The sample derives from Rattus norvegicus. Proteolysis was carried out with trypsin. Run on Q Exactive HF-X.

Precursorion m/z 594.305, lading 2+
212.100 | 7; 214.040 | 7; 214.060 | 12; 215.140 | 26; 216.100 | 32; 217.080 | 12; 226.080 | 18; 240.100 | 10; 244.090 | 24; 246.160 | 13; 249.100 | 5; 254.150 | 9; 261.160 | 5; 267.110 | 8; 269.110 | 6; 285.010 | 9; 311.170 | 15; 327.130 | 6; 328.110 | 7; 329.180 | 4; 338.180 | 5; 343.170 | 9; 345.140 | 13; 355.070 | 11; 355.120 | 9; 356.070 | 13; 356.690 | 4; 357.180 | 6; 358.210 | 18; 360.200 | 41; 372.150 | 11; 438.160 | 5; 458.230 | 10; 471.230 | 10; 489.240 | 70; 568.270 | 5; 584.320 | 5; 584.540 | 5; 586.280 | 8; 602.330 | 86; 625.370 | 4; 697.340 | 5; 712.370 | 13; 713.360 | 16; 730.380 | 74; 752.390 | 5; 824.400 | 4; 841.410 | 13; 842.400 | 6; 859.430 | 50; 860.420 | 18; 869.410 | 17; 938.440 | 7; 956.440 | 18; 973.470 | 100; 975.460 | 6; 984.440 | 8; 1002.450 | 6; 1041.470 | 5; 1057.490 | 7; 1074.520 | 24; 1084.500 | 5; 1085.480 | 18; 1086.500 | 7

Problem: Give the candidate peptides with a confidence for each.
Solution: LTNEQLENAR (confidence 0.99)

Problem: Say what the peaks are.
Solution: 246.160 is y2, 360.200 is y3, 489.240 is y4, 602.330 is y5, 730.380 is y6, 859.430 is y7, 973.470 is y8, 1074.520 is y9, 215.140 is b2, 329.180 is b3, 458.230 is b4, 586.280 is b5, 343.170 is y3-NH3, 471.230 is y4-H2O, 584.320 is y5-H2O, 712.370 is y6-H2O, 713.360 is y6-NH3, 356.690 is y6-H2O++, 357.180 is y6-NH3++, 841.410 is y7-H2O, 842.400 is y7-NH3, 956.440 is y8-NH3, 1057.490 is y9-NH3, 311.170 is b3-H2O, 568.270 is b5-H2O, 216.100 is internal-TN, 327.130 is internal-TNE-H2O, 345.140 is internal-TNE, 372.150 is internal-NEQ

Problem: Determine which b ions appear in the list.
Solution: b2, b3, b4 and b5.

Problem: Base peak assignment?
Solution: The peak at m/z 973.470 is y8: the last 8 residues (NEQLENAR), charge 1+.

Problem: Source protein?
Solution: Sideroflexin-1 (Sfxn1, Q63965), residues 39 to 48.